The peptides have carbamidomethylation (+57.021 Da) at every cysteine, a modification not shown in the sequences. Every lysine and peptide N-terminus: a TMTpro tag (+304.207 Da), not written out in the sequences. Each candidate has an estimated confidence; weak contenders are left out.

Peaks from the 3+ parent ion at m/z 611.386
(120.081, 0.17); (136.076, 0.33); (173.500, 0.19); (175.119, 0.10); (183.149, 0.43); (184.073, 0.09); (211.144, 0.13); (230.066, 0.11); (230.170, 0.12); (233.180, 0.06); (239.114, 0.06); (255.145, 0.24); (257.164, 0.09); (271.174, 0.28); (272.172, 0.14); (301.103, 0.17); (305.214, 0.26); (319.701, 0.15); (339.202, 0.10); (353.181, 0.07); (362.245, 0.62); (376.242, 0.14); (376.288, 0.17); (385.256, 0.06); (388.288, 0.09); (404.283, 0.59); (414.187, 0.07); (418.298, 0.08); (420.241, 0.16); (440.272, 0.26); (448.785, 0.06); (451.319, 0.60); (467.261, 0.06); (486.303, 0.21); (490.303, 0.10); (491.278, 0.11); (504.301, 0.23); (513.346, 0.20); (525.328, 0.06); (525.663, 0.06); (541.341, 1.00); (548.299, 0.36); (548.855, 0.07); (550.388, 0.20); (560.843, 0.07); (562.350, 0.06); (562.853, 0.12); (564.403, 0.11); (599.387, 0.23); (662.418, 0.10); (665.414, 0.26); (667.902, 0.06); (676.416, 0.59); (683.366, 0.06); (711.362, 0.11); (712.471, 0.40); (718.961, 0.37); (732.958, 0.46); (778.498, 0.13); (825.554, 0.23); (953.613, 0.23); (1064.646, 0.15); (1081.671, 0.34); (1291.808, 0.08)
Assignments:
ion	m/z
y1 +R	175.119
y2 +P	272.172
y3 +L	385.256
y4 +T	486.303
y5 +I	599.387
y6 +L	712.471
y7 +I	825.554
y8 +Q	953.613
y9 +Q	1081.671
y11 +PI	1291.808
b1 +V	404.283
b2 +H	541.341
b2++	271.174
b3++ +P	319.701
b4++ +I	376.242
b5++ +Q	440.272
b6++ +Q	504.301
b7++ +I	560.843
y2-NH3	255.145
y9-NH3	1064.646
b9-NH3++	665.414
a1	376.288
a2	513.346
int(PI-CO)	183.149
int(PI)	211.144
int(PIQ)	339.202
int(PIQQ)	467.261
whole tag	305.214
Putative peptide: VHPIQQILITLPR (0.99)
Modified residues: only the fixed ones; Theoretical neutral mass: 1831.1368 Da; Matched intensity: 52%; Cleavages seen: 12 of 12; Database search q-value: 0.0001; Source protein: SLIT-ROBO Rho GTPase activating protein 3 (Srgap3, A0A8I6GHT9); Position in protein: 618-630; Taxon: Rattus norvegicus; Neutral mass: 1831.136 Da

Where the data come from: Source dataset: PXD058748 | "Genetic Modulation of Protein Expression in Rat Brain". Sample: Rattus norvegicus. Recorded for this sample: material: whole brain. Protease: trypsin. Fragment spectra were generated by HCD and measured on Orbitrap Fusion.